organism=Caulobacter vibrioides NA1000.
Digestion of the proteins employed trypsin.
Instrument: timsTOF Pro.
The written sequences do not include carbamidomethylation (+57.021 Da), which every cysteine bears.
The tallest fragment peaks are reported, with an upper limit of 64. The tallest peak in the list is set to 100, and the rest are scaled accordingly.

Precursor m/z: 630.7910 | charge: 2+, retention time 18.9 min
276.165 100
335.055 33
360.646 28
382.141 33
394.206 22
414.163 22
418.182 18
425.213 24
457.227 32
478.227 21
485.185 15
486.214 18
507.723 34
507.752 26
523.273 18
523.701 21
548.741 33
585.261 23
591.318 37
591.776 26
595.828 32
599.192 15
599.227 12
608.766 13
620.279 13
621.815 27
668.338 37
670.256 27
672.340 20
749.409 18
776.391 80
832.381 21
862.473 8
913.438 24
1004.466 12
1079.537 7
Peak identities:
276.165,y2 +TR
478.227,y4 +SN[+0.9840]
591.318,y5 +I
776.391,y7 +NA
913.438,y8 +H
457.227,y8(2+)
507.752,y9(2+) +T
485.185,b4
599.227,b5 +N
670.256,b6 +A
Leading candidate: DMTHNAISN[+0.9840]TR, probability 0.90
Modified residues: deamidation on N9; Elemental formula: C49H81N17O20S; Precursor mass error: +8.7 ppm; Bonds covered: 7 of 10; Source protein: TonB-dependent outer membrane receptor (CCNA_01034, A0A0H3C8G9); Protein positions: 570-580; Species: Caulobacter vibrioides